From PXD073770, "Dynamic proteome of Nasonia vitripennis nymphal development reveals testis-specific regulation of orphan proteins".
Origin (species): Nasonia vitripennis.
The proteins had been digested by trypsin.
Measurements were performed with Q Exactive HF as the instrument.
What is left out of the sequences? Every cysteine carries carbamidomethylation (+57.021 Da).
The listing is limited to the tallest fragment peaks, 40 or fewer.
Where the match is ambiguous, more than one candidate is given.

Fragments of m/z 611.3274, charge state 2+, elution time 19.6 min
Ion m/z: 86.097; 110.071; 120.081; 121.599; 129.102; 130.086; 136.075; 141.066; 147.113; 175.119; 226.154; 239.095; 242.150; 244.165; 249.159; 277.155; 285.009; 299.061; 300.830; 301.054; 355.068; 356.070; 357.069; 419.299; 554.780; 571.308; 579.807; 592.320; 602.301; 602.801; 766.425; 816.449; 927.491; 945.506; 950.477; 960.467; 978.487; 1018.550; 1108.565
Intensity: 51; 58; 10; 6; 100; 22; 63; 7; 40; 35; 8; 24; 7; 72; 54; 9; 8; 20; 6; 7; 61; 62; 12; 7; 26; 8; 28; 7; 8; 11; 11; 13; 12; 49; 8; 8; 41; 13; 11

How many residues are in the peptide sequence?
The peptide has 10 residues.

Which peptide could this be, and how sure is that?
LYETVRSEPK
Confidence: high

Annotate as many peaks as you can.
imm L/I	86.097
y1-H2O	129.102
y1-NH3	130.086
imm Y	136.075
y1	147.113
y2-H2O	226.154
y2	244.165
a2	249.159
b2	277.155
y9^2+	554.780
y7	816.449
y8-H2O	927.491
y8	945.506
b8	978.487
y9	1108.565

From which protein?
glutathione transferase (100116992, K7J2N2), residues 180 to 189.

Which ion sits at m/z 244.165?
The ion y2 gives the peak at m/z 244.165; it corresponds to the last 2 residues (PK), charge 1+.